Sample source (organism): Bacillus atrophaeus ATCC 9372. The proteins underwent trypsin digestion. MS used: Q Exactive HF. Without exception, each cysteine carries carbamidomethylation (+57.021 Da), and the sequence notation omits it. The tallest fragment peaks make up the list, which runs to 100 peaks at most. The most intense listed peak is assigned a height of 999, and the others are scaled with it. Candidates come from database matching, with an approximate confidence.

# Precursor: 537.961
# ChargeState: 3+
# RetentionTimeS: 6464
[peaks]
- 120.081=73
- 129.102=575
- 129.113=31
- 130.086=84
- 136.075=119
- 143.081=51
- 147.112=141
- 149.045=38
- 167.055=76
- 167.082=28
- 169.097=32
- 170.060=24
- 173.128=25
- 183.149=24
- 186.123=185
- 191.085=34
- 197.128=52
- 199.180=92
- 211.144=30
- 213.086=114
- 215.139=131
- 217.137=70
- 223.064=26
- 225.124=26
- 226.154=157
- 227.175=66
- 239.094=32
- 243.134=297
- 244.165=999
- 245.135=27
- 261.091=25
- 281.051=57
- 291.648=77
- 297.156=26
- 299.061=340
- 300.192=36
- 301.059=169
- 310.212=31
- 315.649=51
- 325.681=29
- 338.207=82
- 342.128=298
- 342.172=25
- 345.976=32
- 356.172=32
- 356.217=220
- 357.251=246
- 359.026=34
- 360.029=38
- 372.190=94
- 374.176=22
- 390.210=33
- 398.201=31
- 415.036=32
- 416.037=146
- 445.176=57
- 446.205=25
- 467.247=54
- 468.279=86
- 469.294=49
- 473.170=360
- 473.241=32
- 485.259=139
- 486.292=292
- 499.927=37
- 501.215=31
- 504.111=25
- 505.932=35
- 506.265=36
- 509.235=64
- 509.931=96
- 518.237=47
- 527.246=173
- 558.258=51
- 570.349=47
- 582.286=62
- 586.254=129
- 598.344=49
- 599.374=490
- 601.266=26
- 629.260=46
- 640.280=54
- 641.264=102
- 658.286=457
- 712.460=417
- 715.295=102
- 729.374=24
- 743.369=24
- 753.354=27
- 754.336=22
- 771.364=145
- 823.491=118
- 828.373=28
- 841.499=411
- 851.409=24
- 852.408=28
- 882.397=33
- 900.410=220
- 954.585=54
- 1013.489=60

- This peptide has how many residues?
  14 residues in total.

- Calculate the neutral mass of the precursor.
  M = (m/z − 1.00728) × 3 = 1610.861 Da.

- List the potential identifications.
  GKPDEMIELLELPK [99%]

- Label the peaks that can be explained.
  129.102: y1-H2O, 130.086: y1-NH3, 147.112: y1, 169.097: b2-NH3, 183.149: LP-CO internal, 186.123: b2, 199.180: LL-CO internal, 211.144: LP internal, 213.086: PD internal, 215.139: IE-CO internal, 225.124: IE-H2O internal, 226.154: y2-H2O, 227.175: LL internal, 243.134: IE internal, 244.165: y2, 261.091: EM internal, 300.192: y5++, 338.207: IEL-H2O internal, 342.128: PDE internal, 356.217: IEL internal, 357.251: y3, 374.176: EMI internal, 398.201: b4, 468.279: y4-H2O, 473.170: PDEM internal, 485.259: ELLE internal, 486.292: y4, 509.235: b5-H2O, 527.246: b5, 586.254: PDEMI internal, 599.374: y5, 640.280: b6-H2O, 641.264: b6-NH3, 658.286: b6, 712.460: y6, 715.295: PDEMIE internal, 743.369: a7, 753.354: b7-H2O, 754.336: b7-NH3, 771.364: b7, 823.491: y7-H2O, 841.499: y7, 882.397: b8-H2O, 900.410: b8, 954.585: y8, 1013.489: b9

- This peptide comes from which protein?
  NADPH-FMN oxidoreductase (Nitroreductase) (BATR1942_20640, A0ABM5M4F0), residues 140 to 153.

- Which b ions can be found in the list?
  b2, b4, b5, b6, b7, b8 and b9.

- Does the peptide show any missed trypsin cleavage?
  Zero.

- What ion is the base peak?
  Ion: y2. m/z: 244.165. Corresponds to the last 2 residues (PK), charge 1+.